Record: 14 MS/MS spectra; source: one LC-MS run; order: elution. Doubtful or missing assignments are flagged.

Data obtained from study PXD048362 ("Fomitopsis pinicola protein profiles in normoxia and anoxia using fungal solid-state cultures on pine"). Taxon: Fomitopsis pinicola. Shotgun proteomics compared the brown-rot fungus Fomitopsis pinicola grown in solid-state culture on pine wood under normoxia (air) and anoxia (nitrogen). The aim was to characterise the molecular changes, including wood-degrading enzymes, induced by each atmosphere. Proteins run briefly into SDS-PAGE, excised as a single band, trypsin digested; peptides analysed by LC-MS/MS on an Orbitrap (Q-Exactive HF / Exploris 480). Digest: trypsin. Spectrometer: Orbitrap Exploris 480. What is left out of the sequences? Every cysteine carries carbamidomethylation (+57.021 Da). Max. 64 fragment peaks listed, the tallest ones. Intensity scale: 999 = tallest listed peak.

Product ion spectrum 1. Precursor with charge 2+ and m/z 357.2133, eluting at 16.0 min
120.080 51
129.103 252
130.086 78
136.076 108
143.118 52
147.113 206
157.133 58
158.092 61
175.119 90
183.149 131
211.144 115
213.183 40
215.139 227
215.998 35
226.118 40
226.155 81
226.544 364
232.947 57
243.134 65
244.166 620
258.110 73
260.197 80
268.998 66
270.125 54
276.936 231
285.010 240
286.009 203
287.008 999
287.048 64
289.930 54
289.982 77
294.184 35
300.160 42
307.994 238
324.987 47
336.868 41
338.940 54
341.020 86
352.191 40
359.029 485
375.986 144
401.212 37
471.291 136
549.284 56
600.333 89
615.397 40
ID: LEGAVPK
Probability correct: 0.70
Other contenders: something unlisted, 0.30
Annotation: 244.166: y2 | 129.103: y1-18 | 215.139: a2 | 147.113: y1 | 471.291: y5 | 600.333: y6 | 226.155: y2-18 | 130.086: y1-17 | 258.110: EGA internal | 243.134: b2 | 300.160: b3

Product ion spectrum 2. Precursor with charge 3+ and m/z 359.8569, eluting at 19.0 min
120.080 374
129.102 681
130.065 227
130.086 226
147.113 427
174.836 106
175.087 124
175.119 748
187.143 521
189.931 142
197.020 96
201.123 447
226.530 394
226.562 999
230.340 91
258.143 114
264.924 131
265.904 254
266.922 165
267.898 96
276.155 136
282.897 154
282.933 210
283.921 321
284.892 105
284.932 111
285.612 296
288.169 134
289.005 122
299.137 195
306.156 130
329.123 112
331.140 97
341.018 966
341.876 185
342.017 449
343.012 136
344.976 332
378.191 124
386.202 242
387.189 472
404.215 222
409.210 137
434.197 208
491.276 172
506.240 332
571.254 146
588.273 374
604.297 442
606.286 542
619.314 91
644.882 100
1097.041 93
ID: unknown

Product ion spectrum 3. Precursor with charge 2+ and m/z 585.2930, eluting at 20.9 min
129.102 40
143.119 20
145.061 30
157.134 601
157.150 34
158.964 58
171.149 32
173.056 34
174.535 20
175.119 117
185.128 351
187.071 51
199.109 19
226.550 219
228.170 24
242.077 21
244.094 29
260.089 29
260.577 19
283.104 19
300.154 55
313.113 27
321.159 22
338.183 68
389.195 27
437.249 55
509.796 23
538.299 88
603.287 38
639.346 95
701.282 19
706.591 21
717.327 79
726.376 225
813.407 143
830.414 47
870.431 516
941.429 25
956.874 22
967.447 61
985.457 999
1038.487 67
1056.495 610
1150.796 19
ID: ALDSGSHGNRR
Probability correct: 0.70
Other contenders: something unlisted, 0.30
Annotation: 985.457: y9 | 157.134: a2 | 870.431: y8 | 185.128: b2 | 726.376: y6 | 175.119: y1 | 639.346: y5 | 967.447: y9-18 | 300.154: b3 | 145.061: SG internal | 260.089: DSG internal | 242.077: DSG-18 internal

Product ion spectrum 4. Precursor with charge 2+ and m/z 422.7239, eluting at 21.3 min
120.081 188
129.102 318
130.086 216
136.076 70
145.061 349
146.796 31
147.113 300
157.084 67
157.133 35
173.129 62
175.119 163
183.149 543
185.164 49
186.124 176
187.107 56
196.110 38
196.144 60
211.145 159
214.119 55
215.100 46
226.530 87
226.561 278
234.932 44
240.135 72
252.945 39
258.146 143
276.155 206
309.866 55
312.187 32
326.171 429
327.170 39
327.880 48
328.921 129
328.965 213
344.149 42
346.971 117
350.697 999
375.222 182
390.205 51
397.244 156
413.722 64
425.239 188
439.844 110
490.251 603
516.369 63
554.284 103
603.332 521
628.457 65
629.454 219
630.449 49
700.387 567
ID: GSPIDVEK
Probability correct: 0.95
Formula: C36H61N9O14; Cleavages seen: 6 of 7; Stretches of unproven order: G1-S2
Annotation: 350.697: y6^2 | 490.251: y4 | 700.387: y6 | 183.149: PI-28 internal | 603.332: y5 | 326.171: PID internal | 145.061: b2 | 129.102: y1-18 | 147.113: y1 | 130.086: y1-17 | 276.155: y2 | 425.239: PIDV internal | 375.222: y3 | 211.145: PI internal | 258.146: y2-18 | 554.284: PIDVE internal | 413.722: p-18^2 | 187.107: DV-28 internal | 214.119: a3 | 215.100: DV internal

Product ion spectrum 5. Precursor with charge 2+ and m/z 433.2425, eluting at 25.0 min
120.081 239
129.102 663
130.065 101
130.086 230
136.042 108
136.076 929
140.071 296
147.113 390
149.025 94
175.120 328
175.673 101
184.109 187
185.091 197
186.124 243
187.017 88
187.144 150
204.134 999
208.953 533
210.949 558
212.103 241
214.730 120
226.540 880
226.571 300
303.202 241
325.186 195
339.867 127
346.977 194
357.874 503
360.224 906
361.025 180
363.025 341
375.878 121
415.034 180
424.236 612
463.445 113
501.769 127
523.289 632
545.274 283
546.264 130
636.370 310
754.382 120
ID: QTLYGVGK
Probability correct: 0.98
Formula: C39H64N10O12; Cleavages seen: 6 of 7; Stretches of unproven order: Q1-T2
Annotation: 204.134: y2 | 136.076: Y immonium | 360.224: y4 | 129.102: y1-18 | 523.289: y5 | 424.236: p-18^2 | 147.113: y1 | 636.370: y6 | 545.274: b5-18 | 186.124: y2-18 | 303.202: y3 | 212.103: b2-18 | 130.086: y1-17 | 325.186: b3-18

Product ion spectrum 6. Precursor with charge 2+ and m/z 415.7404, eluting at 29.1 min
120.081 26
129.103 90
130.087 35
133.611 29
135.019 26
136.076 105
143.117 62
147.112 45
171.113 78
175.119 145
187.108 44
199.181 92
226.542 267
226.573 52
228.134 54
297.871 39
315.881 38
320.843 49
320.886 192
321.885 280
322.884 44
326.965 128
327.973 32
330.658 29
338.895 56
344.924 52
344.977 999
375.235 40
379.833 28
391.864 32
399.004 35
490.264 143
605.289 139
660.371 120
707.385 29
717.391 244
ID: LGGLTVDR
Probability correct: 0.80
Other contenders: something unlisted, 0.20
Annotation: 717.391: y7 | 175.119: y1 | 490.264: y4 | 660.371: y6 | 171.113: b2 | 143.117: a2 | 228.134: b3

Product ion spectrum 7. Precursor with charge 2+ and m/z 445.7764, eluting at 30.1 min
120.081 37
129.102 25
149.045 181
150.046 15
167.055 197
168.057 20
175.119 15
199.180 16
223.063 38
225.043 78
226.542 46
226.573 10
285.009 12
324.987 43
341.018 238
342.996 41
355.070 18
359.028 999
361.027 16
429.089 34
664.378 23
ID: LLKDFVR
Probability correct: 0.55
Other contenders: something unlisted, 0.45
Annotation: 120.081: F immonium | 664.378: y5 | 199.180: a2 | 175.119: y1

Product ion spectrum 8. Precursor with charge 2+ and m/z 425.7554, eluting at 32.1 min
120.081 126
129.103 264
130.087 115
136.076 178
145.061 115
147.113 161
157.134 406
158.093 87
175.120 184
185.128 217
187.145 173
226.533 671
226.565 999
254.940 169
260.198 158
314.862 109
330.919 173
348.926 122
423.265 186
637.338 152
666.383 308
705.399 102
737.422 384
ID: LAGSVYLK
Probability correct: 0.90
Formula: C40H67N9O11; Cleavages seen: 5 of 7; Stretches of unproven order: G3-V5
Annotation: 157.134: a2 | 737.422: y7 | 666.383: y6 | 129.103: y1-18 | 185.128: b2 | 423.265: y3 | 136.076: Y immonium | 147.113: y1 | 260.198: y2 | 130.087: y1-17

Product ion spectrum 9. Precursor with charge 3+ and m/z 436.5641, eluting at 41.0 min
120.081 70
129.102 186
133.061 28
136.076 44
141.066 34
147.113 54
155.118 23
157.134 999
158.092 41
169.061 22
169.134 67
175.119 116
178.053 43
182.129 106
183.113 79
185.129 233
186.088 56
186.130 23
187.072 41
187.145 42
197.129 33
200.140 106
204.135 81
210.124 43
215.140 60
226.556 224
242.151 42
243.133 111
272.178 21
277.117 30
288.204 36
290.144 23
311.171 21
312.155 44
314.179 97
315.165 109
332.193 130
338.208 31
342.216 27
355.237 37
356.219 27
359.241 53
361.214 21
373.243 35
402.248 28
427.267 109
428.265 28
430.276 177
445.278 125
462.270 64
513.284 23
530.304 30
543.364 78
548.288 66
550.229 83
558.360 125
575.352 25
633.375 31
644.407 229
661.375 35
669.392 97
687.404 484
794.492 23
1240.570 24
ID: AKNLEFADMIR
Probability correct: 0.65
Other contenders: something unlisted, 0.35
Annotation: 175.119: y1 | 427.267: b4 | 200.140: b2 | 182.129: b2-18 | 314.179: b3 | 183.113: b2-17 | 120.081: F immonium | 210.124: y3^2 | 158.092: y1-17 | 288.204: y2
Likely also present: AIELLQGK [z=2] - 147.113: y1 | 185.129: b2 | 204.135: y2 | 332.193: y3 | 445.278: y4 | 558.360: y5 | 687.404: y6

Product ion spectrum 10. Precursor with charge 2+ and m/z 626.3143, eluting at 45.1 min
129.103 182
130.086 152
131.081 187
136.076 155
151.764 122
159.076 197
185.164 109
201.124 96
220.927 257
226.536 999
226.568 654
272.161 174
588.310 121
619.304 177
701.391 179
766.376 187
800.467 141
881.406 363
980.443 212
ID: GTVIDTFEGNAK
Probability correct: 0.90
Formula: C54H86N14O20; Cleavages seen: 3 of 11; Stretches of unproven order: G1-T2, V3-I4, T6-K12
Annotation: 881.406: y8 | 159.076: b2 | 766.376: y7 | 131.081: a2 | 129.103: y1-18 | 130.086: y1-17 | 201.124: y2-17

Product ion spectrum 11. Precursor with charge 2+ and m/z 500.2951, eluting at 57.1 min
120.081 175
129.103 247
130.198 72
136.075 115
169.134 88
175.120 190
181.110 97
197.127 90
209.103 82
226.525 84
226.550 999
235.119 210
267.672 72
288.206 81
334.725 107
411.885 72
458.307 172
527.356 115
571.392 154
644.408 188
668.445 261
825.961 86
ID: not identified

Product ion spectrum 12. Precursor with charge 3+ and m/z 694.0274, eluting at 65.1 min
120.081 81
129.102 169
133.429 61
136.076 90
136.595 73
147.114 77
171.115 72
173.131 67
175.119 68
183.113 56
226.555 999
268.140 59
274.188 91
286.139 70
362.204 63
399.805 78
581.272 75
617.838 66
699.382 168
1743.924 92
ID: AVDLNQPDTQVTVNVPDVR
Probability correct: 0.90
Formula: C88H146N26O32; Cleavages seen: 5 of 18; Stretches of unproven order: A1-V2, L4-V13, N14-D17
Annotation: 699.382: y6 | 274.188: y2 | 171.115: b2 | 286.139: b3 | 175.119: y1

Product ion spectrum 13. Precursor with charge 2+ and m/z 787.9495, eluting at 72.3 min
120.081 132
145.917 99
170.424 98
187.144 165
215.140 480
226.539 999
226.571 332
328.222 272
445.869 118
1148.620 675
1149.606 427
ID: TLLVPNYAVQSITR
Probability correct: 0.60
Other contenders: something unlisted, 0.40
Annotation: 1148.620: y10 | 215.140: b2 | 328.222: b3 | 187.144: a2

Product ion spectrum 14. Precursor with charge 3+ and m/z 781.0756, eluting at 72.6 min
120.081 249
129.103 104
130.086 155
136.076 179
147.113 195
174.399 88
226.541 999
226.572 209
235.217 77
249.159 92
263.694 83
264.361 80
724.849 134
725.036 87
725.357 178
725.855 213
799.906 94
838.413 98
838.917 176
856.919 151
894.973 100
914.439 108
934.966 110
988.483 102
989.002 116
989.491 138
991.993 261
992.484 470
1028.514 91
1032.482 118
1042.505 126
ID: GATANRLDDLERAVDDGVNVIK
Probability correct: 0.60
Other contenders: something unlisted, 0.40
Annotation: 991.993: b19^2 | 147.113: y1 | 130.086: y1-17 | 856.919: b16^2 | 934.966: b18^2 | 914.439: b9 | 129.103: y1-18